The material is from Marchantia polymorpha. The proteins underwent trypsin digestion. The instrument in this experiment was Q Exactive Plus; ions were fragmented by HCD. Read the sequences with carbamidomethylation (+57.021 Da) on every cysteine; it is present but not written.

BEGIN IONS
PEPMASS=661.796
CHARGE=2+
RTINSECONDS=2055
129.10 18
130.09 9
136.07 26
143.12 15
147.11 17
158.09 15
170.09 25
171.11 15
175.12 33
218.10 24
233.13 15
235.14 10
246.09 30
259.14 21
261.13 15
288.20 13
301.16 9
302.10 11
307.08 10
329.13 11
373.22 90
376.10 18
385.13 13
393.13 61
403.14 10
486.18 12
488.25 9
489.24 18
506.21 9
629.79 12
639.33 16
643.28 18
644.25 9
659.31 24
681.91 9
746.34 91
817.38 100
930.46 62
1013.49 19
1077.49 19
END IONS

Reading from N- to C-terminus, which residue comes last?
R, that is, arginine.

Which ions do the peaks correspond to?
mz,ion
158.09,y1-NH3
175.12,y1
218.10,a2
233.13,M(ox)L-CO internal
246.09,b2
259.14,y2-NH3
261.13,M(ox)L internal
329.13,b3-CH4SO
373.22,y3
376.10,b3-NH3
393.13,b3
488.25,y4
506.21,b4
629.79,p-CH4SO^2
659.31,y6
746.34,y7
817.38,y8
930.46,y9
1013.49,y10-CH4SO
1077.49,y10

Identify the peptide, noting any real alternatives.
NMM(ox)LASGNDPTR, 99%

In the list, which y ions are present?
y1, y3, y4, y6, y7, y8, y9 and y10.

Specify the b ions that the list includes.
b2, b3 and b4.